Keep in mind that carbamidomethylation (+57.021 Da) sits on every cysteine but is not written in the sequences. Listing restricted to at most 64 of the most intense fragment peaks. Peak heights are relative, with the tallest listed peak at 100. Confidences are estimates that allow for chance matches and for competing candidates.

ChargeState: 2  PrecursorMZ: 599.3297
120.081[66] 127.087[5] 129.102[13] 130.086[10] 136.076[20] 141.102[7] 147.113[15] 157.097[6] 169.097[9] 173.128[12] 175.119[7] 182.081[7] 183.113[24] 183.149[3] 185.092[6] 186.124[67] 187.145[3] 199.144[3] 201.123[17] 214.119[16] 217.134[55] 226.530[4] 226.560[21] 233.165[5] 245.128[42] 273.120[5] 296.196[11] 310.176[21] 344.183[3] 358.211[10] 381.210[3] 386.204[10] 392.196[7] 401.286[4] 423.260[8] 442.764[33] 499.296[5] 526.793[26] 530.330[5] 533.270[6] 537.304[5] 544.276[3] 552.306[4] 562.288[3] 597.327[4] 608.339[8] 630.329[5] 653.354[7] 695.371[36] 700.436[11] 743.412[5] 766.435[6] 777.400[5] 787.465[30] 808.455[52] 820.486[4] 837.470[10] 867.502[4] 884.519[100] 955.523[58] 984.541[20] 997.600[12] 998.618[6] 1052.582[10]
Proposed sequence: NVFALTELYK
Confidence in the match: 0.99
Mods: none | Precursor mass error: +0.6 ppm | Intensity explained: 28% | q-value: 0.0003 | From protein: LytR family transcriptional regulator (CBS1_07875, A0ABX5QU11) | Position in protein: 201-210 | Organism: Fervidobacterium changbaicum | Order taken from the database: N1-V2
Peak identities: y1 +K (147.113), y2 +Y (310.176), y3 +L (423.260), y4 +E (552.306), y5 +T (653.354), y6 +L (766.435), y7 +A (837.470), y8 +F (984.541), b2 +NV (214.119), y1-H2O (129.102), y1-NH3 (130.086), a2 (186.124), LTE internal (344.183), Imm-F (120.081), Imm-Y (136.076)
Another precursor seems to contribute: FPFLSANIYK, charge 2, m/z 600.33; its peaks: b2 (245.128), b3 (392.196), y4 (537.304), y5 (608.339), y6 (695.371), y7 (808.455), y8 (955.523), y9 (1052.582)

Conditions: Species sampled: Fervidobacterium changbaicum. Conditions of this sample: strain: CBS-1; genome: CP026721. Digestion: trypsin. Acquisition was done on Orbitrap Exploris 480.